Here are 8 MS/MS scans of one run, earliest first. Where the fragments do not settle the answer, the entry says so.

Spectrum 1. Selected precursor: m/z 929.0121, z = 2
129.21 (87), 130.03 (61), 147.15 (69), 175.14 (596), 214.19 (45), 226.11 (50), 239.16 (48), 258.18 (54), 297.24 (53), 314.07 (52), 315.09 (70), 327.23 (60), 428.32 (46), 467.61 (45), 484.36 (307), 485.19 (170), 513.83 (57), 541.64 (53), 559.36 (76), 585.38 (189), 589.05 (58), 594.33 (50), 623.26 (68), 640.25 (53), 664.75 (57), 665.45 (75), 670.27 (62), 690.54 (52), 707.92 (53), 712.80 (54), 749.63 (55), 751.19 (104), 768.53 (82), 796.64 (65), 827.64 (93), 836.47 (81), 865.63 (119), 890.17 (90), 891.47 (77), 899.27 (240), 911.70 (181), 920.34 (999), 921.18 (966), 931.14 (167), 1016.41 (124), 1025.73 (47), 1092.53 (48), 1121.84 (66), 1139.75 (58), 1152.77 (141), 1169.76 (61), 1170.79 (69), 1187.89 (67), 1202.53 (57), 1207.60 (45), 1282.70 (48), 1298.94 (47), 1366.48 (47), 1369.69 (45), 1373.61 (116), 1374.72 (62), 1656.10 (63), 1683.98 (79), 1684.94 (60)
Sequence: VSQLMEWTNKRPVIR
Confidence: very strong, 99%
Calculated monoisotopic mass: 1856.0091 Da
Intensity explained: 40%
Source protein: Dolichyl-diphosphooligosaccharide--protein glycosyltransferase subunit MAGT1 (MAGT1, Q9H0U3)
Fragment assignments:
* 175.14 = y1
* 484.36 = y4
* 768.53 = y6
* 1169.76 = y9
* 585.38 = y9++
* 315.09 = b3
* 428.32 = b4
* 559.36 = b5
* 1373.61 = b11
* 865.63 = y7-NH3
* 1152.77 = y9-NH3
* 297.24 = b3-H2O
* 670.27 = b6-H2O
* 920.34 = p-H2O++
* 1374.72 = b11 13C

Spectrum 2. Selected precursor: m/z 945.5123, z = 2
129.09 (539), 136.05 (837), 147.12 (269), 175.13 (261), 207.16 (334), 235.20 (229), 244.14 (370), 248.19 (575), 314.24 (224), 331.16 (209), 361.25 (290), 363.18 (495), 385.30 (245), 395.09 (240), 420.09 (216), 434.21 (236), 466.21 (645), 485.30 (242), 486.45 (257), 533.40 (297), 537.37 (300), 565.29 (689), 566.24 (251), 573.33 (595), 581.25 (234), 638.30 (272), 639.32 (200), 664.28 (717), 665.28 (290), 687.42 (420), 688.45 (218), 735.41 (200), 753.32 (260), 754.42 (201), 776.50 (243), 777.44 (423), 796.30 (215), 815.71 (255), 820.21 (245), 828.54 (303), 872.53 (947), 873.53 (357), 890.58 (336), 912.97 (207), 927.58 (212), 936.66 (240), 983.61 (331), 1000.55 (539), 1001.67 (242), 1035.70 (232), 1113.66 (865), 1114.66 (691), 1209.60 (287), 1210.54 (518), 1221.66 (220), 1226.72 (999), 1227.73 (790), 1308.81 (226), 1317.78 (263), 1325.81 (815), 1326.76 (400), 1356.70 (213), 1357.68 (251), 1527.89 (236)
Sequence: AYQCVVLLQGKNPDITK
Confidence: strong, 90%
Source protein: Arginine--tRNA ligase, cytoplasmic (RARS1, P54136)
Fragment assignments:
* 147.12 = y1
* 248.19 = y2
* 361.25 = y3
* 573.33 = y5
* 687.42 = y6
* 872.53 = y8
* 1000.55 = y9
* 1113.66 = y10
* 1226.72 = y11
* 1325.81 = y12
* 1527.89 = y14
* 828.54 = y15++
* 235.20 = b2
* 363.18 = b3
* 466.21 = b4
* 565.29 = b5
* 664.28 = b6
* 777.44 = b7
* 890.58 = b8
* 1317.78 = b12
* 129.09 = y1-H2O
* 1308.81 = y12-NH3
* 207.16 = a2
* 936.66 = p-H2O++
* 136.05 = imm Y
* 566.24 = b5 13C
* 665.28 = b6 13C
* 688.45 = y6 13C
* 873.53 = y8 13C
* 1001.67 = y9 13C
* 1114.66 = y10 13C
* 1227.73 = y11 13C
* 1326.76 = y12 13C

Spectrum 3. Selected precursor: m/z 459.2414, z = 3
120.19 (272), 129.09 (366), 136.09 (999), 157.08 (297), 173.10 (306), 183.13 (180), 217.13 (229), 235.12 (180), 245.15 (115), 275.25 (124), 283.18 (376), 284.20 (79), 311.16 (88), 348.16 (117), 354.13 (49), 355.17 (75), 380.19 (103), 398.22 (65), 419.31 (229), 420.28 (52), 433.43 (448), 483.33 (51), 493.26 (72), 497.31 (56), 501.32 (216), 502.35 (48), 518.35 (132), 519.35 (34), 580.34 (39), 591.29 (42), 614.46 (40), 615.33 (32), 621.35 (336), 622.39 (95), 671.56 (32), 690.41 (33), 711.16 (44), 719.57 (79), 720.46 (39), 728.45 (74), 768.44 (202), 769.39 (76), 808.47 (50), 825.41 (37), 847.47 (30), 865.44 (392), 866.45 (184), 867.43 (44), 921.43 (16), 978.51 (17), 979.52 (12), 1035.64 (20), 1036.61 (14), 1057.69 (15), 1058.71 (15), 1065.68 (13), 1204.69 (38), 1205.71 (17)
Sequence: YFSLPFCVGSKK
Confidence: strong, 90%
Source protein: Transmembrane 9 superfamily member 3 (TM9SF3, Q9HD45)
Fragment assignments:
* 275.25 = y2
* 419.31 = y4
* 518.35 = y5
* 621.35 = y6
* 768.44 = y7
* 865.44 = y8
* 433.43 = y8++
* 978.51 = y9
* 1065.68 = y10
* 398.22 = b3
* 129.09 = y1-H2O
* 501.32 = y5-NH3
* 847.47 = y8-H2O
* 380.19 = b3-H2O
* 493.26 = b4-H2O
* 283.18 = a2
* 483.33 = a4
* 580.34 = a5
* 311.16 = b2 or y6++
* 120.19 = imm F
* 136.09 = imm Y
* 420.28 = y4 13C
* 502.35 = y5-NH3 13C
* 519.35 = y5 13C
* 622.39 = y6 13C
* 769.39 = y7 13C
* 866.45 = y8 13C
* 979.52 = y9 13C

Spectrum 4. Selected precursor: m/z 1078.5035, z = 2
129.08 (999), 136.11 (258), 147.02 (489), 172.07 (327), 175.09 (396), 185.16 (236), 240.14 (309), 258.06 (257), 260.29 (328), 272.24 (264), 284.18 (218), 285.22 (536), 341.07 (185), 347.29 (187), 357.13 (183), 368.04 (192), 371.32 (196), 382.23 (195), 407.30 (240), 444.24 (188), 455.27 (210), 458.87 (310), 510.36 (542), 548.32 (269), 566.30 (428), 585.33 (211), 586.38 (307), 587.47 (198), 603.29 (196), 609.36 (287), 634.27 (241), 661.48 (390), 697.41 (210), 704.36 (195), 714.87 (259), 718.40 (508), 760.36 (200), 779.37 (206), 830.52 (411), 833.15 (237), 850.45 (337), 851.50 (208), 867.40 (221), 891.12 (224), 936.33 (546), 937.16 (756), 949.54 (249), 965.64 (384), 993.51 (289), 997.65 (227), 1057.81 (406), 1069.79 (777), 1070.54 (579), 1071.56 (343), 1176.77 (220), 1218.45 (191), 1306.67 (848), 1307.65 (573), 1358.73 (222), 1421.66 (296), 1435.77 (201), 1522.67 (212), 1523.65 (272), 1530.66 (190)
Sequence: NGLPDHTDPEDNEIVCFLK
Confidence: strong, 90%
Source protein: GTPase-activating protein and VPS9 domain-containing protein 1 (GAPVD1, Q14C86)
Fragment assignments:
* 147.02 = y1
* 260.29 = y2
* 407.30 = y3
* 510.36 = y4
* 609.36 = y5
* 851.50 = y7
* 965.64 = y8
* 1306.67 = y11
* 1421.66 = y12
* 1522.67 = y13
* 830.52 = y14++
* 172.07 = b2
* 285.22 = b3
* 382.23 = b4
* 634.27 = b6
* 850.45 = b8
* 129.08 = y1-H2O
* 718.40 = b7-NH3
* 1530.66 = b14-NH3
* 1069.79 = p-H2O++
* 1307.65 = y11 13C

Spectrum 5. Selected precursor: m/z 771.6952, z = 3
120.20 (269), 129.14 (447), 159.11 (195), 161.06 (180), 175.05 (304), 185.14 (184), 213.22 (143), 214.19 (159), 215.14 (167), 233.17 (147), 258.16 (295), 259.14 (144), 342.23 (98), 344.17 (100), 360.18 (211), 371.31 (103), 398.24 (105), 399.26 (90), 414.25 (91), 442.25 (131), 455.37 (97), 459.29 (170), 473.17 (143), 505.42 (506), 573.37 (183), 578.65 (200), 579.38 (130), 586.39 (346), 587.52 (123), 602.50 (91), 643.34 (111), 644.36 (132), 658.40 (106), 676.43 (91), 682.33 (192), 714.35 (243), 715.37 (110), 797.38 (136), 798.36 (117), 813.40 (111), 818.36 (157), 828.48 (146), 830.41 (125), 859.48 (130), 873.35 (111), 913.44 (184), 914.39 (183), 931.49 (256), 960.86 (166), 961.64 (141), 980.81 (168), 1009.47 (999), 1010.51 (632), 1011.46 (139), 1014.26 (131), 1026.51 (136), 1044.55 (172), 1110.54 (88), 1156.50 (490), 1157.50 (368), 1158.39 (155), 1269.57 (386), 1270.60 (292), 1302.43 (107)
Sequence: TSGNVEDDLIIFPDDCEFKR
Confidence: strong, 90%
Source protein: Proteasomal ubiquitin receptor ADRM1 (ADRM1, Q16186)
Fragment assignments:
* 175.05 = y1
* 579.38 = y4
* 682.33 = y5
* 797.38 = y6
* 1009.47 = y8
* 505.42 = y8++
* 1156.50 = y9
* 1269.57 = y10
* 360.18 = b4
* 459.29 = b5
* 818.36 = b8
* 931.49 = b9
* 1044.55 = b10
* 442.25 = b5-NH3
* 913.44 = b9-H2O
* 1026.51 = b10-H2O
* 161.06 = a2
* 120.20 = imm F
* 1010.51 = y8 13C
* 1157.50 = y9 13C
* 1270.60 = y10 13C

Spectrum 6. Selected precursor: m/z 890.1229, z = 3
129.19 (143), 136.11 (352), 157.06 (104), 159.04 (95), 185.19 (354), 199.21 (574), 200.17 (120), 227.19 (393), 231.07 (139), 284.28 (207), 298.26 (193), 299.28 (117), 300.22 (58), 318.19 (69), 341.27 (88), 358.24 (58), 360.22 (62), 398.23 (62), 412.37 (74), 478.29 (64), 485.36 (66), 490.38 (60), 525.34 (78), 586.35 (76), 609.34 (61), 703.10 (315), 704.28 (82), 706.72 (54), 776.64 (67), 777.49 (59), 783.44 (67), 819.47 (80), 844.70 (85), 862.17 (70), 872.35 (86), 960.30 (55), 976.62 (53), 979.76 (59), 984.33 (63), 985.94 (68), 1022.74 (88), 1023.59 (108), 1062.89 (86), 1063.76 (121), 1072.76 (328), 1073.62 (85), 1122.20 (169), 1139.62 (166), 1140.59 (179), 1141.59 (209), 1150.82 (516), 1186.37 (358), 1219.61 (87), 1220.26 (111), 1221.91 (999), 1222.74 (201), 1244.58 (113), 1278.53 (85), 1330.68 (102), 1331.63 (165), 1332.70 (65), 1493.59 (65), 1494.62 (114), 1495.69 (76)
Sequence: LLAAGVVSAMVCM[+15.9949]VKTESPVLTSSCR
Confidence: weak, 60%
Competing matches: LLAAGVVSAM[+15.9949]VCMVKTESPVLTSSCR (very weak, 30%)
Source protein: Protein unc-45 homolog A (UNC45A, Q9H3U1)
Fragment assignments (best match):
* 979.76 = y18++
* 1022.74 = y19++
* 1072.76 = y20++
* 1122.20 = y21++
* 1150.82 = y22++
* 1186.37 = y23++
* 1221.91 = y24++
* 1278.53 = y25++
* 227.19 = b2
* 298.26 = b3
* 185.19 = b4++
* 525.34 = b6
* 157.06 = y1-H2O
* 1063.76 = y20-H2O++
* 1141.59 = y22-H2O++
* 1244.58 = b13-H2O
* 199.21 = a2
* 341.27 = a4
* 398.23 = a5

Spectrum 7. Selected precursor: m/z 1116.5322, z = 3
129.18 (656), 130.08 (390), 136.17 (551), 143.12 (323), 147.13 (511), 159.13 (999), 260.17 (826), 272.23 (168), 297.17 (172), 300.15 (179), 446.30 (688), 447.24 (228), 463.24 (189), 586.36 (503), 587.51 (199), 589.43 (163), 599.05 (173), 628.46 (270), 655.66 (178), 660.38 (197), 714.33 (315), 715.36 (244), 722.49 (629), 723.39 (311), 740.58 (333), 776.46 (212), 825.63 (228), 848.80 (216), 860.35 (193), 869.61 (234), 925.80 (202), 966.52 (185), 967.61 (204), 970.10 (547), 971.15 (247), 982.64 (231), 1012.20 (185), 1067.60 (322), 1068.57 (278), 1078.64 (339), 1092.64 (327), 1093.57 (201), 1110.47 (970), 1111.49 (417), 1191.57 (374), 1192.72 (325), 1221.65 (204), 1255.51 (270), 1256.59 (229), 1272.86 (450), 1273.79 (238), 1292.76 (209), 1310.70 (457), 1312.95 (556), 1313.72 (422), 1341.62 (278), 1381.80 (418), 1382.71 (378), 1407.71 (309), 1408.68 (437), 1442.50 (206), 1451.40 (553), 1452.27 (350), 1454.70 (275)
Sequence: AVYCIIGRCDVTDNQSEVADKTEDYLWLK
Confidence: strong, 90%
Source protein: Nuclear pore complex protein Nup93 (NUP93, Q8N1F7)
Fragment assignments:
* 147.13 = y1
* 260.17 = y2
* 446.30 = y3
* 722.49 = y5
* 966.52 = y7
* 1067.60 = y8
* 1310.70 = y10
* 1381.80 = y11
* 848.80 = y14++
* 970.10 = y16++
* 1191.57 = b22++
* 129.18 = y1-H2O
* 1292.76 = y10-H2O
* 143.12 = a2
* 1110.47 = p-H2O+++
* 136.17 = imm Y
* 159.13 = imm W
* 447.24 = y3 13C
* 723.39 = y5 13C
* 1068.57 = y8 13C
* 1382.71 = y11 13C

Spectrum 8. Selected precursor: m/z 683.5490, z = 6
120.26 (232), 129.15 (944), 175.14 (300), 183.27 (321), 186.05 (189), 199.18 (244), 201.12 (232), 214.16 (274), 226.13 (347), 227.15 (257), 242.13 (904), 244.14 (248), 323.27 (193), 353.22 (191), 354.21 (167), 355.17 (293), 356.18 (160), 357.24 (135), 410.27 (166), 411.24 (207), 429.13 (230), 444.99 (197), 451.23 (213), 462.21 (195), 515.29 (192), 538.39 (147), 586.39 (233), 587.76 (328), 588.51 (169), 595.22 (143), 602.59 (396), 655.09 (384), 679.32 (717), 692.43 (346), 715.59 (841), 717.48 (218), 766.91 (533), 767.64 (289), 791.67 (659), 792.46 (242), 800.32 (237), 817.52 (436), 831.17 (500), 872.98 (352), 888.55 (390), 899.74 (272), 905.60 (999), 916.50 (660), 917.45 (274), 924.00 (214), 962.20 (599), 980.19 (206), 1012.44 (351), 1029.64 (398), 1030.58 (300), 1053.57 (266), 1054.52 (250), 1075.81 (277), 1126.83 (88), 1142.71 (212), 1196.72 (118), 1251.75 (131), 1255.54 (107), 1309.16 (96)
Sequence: TKPQSFQVILQLPPQQLGAVFDKCPELREPLLAHVR
Confidence: strong, 90%
Source protein: Symplekin (SYMPK, Q92797)
Fragment assignments:
* 175.14 = y1
* 411.24 = y3
* 595.22 = y5
* 602.59 = y10++
* 715.59 = y12++
* 766.91 = y13++
* 831.17 = y14++
* 962.20 = y16++
* 1075.81 = y19++
* 717.48 = y19+++
* 1309.16 = y23++
* 872.98 = y23+++
* 905.60 = y24+++
* 817.52 = b7
* 916.50 = b8
* 1029.64 = b9
* 515.29 = b9++
* 1142.71 = b10
* 692.43 = b12++
* 888.55 = y15++ or a8
* 120.26 = imm F
* 917.45 = b8 13C
* 1030.58 = b9 13C

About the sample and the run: Sample organism: Homo sapiens. GFP-Trap pull-down from transfected HEK cell lysates, on-bead trypsin/LysC digestion, C18 StageTip desalting; nanoLC C18 50 cm, 100 min gradient, Orbitrap Fusion with HCD and ion-trap MS/MS; Sequest HT/Proteome Discoverer search results (.msf). Conditions of this sample: strain: HEK; material: cell lysate; extract: GFP-Trap immunoprecipitation, on-bead trypsin/LysC digest; time: 2 days after transfection. The enzyme used for digestion was trypsin. Fragment spectra were generated by HCD and measured on Orbitrap Fusion. Fragment tolerance: 0.5 m/z.